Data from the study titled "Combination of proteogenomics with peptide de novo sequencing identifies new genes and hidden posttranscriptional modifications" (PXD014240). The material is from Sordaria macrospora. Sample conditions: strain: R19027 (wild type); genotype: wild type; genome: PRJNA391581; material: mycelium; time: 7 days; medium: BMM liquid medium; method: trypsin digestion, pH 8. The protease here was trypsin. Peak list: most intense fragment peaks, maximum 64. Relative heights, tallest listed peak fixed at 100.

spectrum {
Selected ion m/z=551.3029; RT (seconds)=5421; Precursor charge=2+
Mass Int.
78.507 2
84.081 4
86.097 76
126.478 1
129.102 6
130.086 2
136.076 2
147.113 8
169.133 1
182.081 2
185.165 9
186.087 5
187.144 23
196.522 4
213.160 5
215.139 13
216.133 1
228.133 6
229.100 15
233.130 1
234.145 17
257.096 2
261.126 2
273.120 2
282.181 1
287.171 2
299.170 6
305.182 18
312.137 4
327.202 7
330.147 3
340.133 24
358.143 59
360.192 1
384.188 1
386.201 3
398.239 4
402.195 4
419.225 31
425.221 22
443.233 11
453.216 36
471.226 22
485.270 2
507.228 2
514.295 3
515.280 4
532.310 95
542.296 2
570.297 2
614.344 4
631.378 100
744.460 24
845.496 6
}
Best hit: C[Pyro-carbamidomethyl]LTLVLNASK
Posterior probability: 0.75
Could also be: nothing close
Neutral mass: 1100.591 Da
Interpreted peaks: 84.081 -> immonium K-NH3; 86.097 -> immonium L/I; 129.102 -> y1-H2O; 130.086 -> y1-NH3; 147.113 -> y1; 185.165 -> internal LV-CO; 186.087 -> internal NA; 187.144 -> internal LT-CO; 213.160 -> internal LV; 215.139 -> internal LT; 216.133 -> y2-H2O; 228.133 -> internal LN; 229.100 -> a2; 234.145 -> y2; 257.096 -> b2; 273.120 -> internal NAS; 287.171 -> y3-H2O; 299.170 -> internal LNA; 305.182 -> y3; 327.202 -> internal VLN; 330.147 -> a3; 340.133 -> b3-H2O; 358.143 -> b3; 386.201 -> internal LNAS; 398.239 -> internal VLNA; 402.195 -> y4-NH3; 419.225 -> y4; 443.233 -> a4; 453.216 -> b4-H2O; 471.226 -> b4; 514.295 -> y5-H2O; 515.280 -> y5-NH3; 532.310 -> y5; 542.296 -> p-H2O 2+; 570.297 -> b5; 614.344 -> y6-NH3; 631.378 -> y6; 744.460 -> y7